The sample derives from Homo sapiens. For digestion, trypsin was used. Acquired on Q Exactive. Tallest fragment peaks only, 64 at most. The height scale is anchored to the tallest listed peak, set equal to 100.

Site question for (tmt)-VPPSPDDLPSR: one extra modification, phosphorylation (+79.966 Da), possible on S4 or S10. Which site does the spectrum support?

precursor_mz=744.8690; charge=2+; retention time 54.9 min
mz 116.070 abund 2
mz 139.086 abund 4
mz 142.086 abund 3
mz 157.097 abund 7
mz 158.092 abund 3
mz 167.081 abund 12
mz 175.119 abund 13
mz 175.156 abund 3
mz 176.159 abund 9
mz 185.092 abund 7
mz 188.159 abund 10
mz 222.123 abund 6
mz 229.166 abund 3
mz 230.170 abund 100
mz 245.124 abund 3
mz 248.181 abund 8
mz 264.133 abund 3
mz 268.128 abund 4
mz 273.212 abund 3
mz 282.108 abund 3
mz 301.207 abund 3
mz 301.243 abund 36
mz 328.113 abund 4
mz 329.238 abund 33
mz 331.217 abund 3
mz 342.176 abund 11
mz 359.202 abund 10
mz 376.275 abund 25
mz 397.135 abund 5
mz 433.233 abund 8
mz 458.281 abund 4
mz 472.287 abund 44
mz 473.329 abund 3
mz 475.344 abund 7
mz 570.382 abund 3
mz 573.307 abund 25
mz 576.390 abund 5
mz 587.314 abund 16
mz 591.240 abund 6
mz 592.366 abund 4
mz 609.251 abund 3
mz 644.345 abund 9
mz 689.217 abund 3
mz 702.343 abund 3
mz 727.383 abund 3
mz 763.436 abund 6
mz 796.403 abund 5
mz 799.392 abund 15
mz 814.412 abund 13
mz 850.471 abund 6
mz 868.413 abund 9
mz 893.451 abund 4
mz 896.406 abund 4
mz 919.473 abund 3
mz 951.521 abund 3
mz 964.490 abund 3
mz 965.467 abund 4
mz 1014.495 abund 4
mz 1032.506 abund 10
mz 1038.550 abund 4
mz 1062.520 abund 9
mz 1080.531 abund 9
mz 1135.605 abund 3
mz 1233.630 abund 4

Putting the modification on S4 matches y4 at 472.287, y5 at 587.314 and y7 at 799.392; putting it on S10 does not. So it is S4: (tmt)-VPPS(ph)PDDLPSR.

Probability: 99%
Explained peaks:
m/z 175.119: y1
m/z 359.202: y3
m/z 472.287: y4
m/z 587.314: y5
m/z 702.343: y6
m/z 799.392: y7
m/z 329.238: b1
m/z 158.092: y1-NH3
m/z 245.124: y2-NH3
m/z 342.176: y3-NH3
m/z 868.413: y8-H3PO4
m/z 965.467: y9-H3PO4
m/z 1062.520: y10-H3PO4
m/z 592.366: b4-H3PO4
m/z 919.473: b7-H3PO4
m/z 301.243: a1
m/z 328.113: PDD internal
m/z 689.217: PPS(ph)PDD internal
m/z 230.170: tag ion